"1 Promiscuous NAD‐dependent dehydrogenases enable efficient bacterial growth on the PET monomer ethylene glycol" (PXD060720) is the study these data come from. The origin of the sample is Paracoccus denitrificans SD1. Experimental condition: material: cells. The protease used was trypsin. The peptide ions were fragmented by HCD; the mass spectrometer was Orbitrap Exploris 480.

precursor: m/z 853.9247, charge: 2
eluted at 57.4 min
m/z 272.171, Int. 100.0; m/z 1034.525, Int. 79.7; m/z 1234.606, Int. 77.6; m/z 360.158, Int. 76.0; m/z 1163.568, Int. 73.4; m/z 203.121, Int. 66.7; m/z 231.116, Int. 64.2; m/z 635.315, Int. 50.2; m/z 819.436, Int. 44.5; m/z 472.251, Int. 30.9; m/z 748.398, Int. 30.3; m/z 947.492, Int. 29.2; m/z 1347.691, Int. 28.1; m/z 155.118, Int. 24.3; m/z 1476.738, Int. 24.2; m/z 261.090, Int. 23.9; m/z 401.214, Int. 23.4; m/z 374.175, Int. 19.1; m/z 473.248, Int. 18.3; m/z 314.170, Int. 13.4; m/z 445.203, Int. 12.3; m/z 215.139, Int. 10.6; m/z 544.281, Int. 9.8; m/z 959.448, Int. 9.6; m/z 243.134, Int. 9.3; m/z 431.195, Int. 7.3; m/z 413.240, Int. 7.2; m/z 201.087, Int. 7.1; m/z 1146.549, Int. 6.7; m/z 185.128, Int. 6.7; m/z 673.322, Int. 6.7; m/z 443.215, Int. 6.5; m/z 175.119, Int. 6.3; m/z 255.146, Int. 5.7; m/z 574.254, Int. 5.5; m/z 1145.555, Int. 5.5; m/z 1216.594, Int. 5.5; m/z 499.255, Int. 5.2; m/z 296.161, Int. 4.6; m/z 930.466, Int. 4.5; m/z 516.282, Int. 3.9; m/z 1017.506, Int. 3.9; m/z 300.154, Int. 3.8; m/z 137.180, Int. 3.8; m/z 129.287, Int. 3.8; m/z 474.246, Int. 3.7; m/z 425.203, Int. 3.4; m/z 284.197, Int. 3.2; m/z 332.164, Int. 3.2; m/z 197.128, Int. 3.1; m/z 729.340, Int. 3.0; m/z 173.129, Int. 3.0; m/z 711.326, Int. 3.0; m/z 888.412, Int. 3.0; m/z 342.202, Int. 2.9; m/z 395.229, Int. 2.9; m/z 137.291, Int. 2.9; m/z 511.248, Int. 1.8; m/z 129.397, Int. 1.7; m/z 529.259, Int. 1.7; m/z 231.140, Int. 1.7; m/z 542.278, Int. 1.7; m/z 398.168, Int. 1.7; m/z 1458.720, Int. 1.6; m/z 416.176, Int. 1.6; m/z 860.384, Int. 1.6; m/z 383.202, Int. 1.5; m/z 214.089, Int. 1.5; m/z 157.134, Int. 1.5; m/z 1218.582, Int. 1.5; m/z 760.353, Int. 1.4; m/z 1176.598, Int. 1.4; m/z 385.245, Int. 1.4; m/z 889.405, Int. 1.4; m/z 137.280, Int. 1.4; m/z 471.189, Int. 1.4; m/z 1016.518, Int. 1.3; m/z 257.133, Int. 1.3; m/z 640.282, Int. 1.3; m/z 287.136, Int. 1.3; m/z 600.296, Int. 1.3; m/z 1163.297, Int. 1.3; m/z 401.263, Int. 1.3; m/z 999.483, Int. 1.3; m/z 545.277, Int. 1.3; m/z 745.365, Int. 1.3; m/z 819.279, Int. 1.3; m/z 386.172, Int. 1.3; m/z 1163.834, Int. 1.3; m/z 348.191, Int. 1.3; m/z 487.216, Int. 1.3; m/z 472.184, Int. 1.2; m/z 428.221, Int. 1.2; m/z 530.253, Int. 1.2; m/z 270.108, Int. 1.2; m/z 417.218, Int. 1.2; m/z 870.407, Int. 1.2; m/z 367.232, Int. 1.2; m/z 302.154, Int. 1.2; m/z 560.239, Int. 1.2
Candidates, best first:
  VMELAESQALYAEPR (99%)
Monoisotopic mass: 1705.8345 Da
Explained intensity: 86%
Backbone bonds with an ion: 13 of 14
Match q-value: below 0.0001
Source protein: Oligopeptide/dipeptide ABC transporter, ATPase subunit (Pden_1324, A1B1N5)
Residues: 238-252
Species: Paracoccus denitrificans
Measured neutral mass: 1705.835 Da
Fragment ions:
ion	m/z
int(LA-28)	157.134
y1	175.119
int(LA)	185.128
int(AE)	201.087
a2	203.121
int(EL-28)	215.139
b2	231.116
int(EL)	243.134
y2-17	255.146
int(ME)	261.090
y2	272.171
int(SQA)	287.136
int(ELA-18)	296.161
int(ELA)	314.170
a3	332.164
int(ALY)	348.191
b3	360.158
int(MEL)	374.175
y3-18	383.202
y3	401.214
int(AESQ)	416.176
int(ELAE)	443.215
y4	472.251
y8(2+)	474.246
a5	516.282
b5	544.281
y5	635.315
b6	673.322
y6	748.398
b7	760.353
y7	819.436
b8-18	870.407
b8	888.412
y8-17	930.466
y8	947.492
b9	959.448
y9-18	1016.518
y9-17	1017.506
y9	1034.525
y10-18	1145.555
y10-17	1146.549
y10	1163.568
y11-18	1216.594
y11	1234.606
y12	1347.691
y13-18	1458.720
y13	1476.738